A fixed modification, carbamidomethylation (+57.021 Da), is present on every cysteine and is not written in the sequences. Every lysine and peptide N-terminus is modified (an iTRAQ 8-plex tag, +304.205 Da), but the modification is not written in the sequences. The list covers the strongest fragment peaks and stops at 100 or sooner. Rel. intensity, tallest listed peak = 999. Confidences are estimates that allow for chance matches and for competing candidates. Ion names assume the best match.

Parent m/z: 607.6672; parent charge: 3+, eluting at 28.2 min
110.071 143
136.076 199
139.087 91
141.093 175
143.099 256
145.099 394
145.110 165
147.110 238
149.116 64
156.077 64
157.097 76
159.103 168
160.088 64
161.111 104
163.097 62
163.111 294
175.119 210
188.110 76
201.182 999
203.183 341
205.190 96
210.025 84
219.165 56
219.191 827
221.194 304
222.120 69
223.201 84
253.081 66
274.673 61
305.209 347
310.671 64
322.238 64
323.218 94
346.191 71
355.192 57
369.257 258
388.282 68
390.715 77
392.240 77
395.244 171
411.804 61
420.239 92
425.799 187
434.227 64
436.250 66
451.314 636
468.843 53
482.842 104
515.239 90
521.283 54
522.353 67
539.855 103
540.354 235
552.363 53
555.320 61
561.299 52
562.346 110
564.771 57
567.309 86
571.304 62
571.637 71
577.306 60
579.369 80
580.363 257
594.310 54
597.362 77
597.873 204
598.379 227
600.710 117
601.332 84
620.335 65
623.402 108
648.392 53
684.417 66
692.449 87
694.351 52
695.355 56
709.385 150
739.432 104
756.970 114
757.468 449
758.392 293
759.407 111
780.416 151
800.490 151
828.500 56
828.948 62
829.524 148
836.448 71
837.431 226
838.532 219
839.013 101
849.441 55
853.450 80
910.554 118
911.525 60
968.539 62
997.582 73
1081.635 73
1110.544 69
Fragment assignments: y1 451.314, y2 580.363, y7²⁺ 521.283, b1 436.250, b4 709.385, b5 780.416, y2-H2O 562.346, b3-H2O 620.335, b6-H2O 849.441, b9-H2O 1110.544, intact tag 305.209
Top candidate: MTTAASSSSLEK
Estimated confidence: 85%
Alternatives: none of these (15%)
Mods: only the fixed ones | Formula: C62[13C]14H133N19[15N]2O27S | Theoretical neutral mass: 1819.9811 Da | Precursor error: -0.7 ppm | Matched intensity: 14% | Precursor neutral mass: 1819.980 Da | Order not shown by the fragments: T2-A4, S6-L10

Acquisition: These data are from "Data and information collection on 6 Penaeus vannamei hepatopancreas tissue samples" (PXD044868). Taxon: Penaeus vannamei. Conditions of this sample: material: hepatopancreas; treatment: white spot syndrome virus infection; time: 12 h post infection. Protein cleavage by trypsin. The data come from Q Exactive HF.